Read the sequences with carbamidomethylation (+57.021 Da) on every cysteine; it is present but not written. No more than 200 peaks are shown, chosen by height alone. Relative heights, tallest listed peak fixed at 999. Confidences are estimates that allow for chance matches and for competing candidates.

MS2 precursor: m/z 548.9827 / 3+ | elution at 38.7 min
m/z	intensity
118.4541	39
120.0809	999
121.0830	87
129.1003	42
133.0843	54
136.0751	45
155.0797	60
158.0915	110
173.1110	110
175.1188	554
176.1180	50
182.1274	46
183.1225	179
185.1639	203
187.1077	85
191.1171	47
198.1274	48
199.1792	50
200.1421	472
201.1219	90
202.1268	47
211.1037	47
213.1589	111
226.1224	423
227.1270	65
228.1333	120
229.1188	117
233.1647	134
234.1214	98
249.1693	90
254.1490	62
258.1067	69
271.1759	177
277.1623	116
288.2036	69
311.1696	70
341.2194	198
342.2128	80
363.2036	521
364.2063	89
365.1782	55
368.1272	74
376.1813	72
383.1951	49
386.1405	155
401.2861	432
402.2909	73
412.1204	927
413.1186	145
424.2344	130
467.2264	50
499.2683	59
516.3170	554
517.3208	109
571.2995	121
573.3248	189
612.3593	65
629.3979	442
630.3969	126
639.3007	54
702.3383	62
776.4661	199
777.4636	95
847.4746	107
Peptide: IVQVTAADAFLDLIR [secure]
Chemical formula: C75H125N19O22
Theoretical neutral mass: 1643.9247 Da
Matched intensity: 47%
Backbone bonds with an ion: 8 of 14
Organism: Mus musculus
Observed mass: 1643.926 Da
Order not shown by the fragments: I1-V2, V4-A9
Peak identities: 120.08 (imm. F); 121.08 (imm. F isotope); 158.09 (y1-NH3+); 175.12 (y1+); 185.16 (a2+); 201.12 (int. VT); 213.16 (b2+); 228.13 (int. VQ); 229.12 (int. LD); 258.11 (int. AAD); 271.18 (y2-NH3+); 288.20 (y2+); 341.22 (b3+); 401.29 (y3+); 402.29 (y3+ isotope); 516.32 (y4+); 517.32 (y4+ isotope); 629.40 (y5+); 630.40 (y5+ isotope); 776.47 (y6+); 777.46 (y6+ isotope)

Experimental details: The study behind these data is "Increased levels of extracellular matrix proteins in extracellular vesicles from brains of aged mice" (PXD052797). The sample was taken from Mus musculus. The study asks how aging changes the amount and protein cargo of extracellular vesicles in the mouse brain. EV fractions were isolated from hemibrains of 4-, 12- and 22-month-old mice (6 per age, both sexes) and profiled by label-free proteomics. Sample details: strain: C57BL/6J; material: brain extracellular vesicles. Protease for the digest: trypsin. MS used: Q Exactive HF.